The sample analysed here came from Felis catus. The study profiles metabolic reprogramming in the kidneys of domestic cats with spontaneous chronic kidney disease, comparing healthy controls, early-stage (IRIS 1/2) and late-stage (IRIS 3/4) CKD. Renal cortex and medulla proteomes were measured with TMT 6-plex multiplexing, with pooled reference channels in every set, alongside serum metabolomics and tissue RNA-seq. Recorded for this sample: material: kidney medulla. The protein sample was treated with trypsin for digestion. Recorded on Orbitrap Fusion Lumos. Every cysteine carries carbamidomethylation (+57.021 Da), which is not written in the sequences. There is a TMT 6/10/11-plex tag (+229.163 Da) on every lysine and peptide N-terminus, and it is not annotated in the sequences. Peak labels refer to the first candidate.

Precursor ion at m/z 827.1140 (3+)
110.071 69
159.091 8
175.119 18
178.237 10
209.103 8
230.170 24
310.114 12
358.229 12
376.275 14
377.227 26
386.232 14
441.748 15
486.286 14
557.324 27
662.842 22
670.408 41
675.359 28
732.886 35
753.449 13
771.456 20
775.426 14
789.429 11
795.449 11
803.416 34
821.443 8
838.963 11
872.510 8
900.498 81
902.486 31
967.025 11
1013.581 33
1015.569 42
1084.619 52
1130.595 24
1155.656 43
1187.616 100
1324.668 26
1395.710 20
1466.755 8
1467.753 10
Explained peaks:
mz,ion
175.119,y1
675.359,y6
803.416,y7
902.486,y8
1015.569,y9
1130.595,y10
1187.616,y11
1324.668,y12
662.842,y12 2+
1395.710,y13
1466.755,y14
358.229,b1
486.286,b2
557.324,b3
670.408,b4
771.456,b5
900.498,b6
1013.581,b7
1084.619,b8
1155.656,b9
732.886,b12 2+
789.429,b13 2+
838.963,b14 2+
967.025,b17 2+
753.449,b5-H2O
821.443,precursor-NH3 3+
209.103,int AH
310.114,int HGD
110.071,imm H
159.091,imm W
230.170,tag ion
1467.753,y14 iso1
Peptide call: QQALTELAAHGDLVQGAVWSR
Certainty: firm, 99%
PTMs: only the fixed ones
Bonds covered: 17 of 20
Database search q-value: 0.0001
Source protein: Coronin (LOC101093982, A0ABI7WHQ9)
Position in protein: 158-178
Organism: Felis catus
Order taken from the database: G16-A17, V18-S20